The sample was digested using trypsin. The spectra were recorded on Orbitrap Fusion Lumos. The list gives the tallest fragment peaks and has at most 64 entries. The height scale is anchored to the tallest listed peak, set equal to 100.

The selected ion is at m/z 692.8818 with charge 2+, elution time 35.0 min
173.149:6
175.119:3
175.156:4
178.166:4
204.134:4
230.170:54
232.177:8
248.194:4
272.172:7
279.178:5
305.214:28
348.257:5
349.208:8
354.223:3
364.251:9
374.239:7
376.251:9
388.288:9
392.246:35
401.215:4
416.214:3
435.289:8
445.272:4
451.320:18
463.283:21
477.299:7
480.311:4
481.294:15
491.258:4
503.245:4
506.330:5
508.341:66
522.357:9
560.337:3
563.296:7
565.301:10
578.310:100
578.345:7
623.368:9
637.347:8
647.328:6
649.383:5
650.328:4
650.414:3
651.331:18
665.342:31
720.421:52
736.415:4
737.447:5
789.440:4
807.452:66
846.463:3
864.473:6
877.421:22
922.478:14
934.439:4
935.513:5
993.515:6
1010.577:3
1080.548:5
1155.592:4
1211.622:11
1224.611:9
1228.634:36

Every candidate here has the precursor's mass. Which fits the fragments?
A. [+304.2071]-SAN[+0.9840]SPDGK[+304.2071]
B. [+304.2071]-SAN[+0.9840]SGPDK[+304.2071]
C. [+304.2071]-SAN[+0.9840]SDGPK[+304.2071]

(A)

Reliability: 0.99
Ions assigned: 305.214 (tag ion), 364.251 (a1), 392.246 (b1), 435.289 (a2), 445.272 (b2-18), 451.320 (y1), 463.283 (b2), 508.341 (y2), 578.310 (b3), 623.368 (y3), 637.347 (a4), 647.328 (b4-18), 665.342 (b4), 720.421 (y4), 789.440 (y5-18), 807.452 (y5), 877.421 (b6), 922.478 (y6), 934.439 (b7), 993.515 (y7)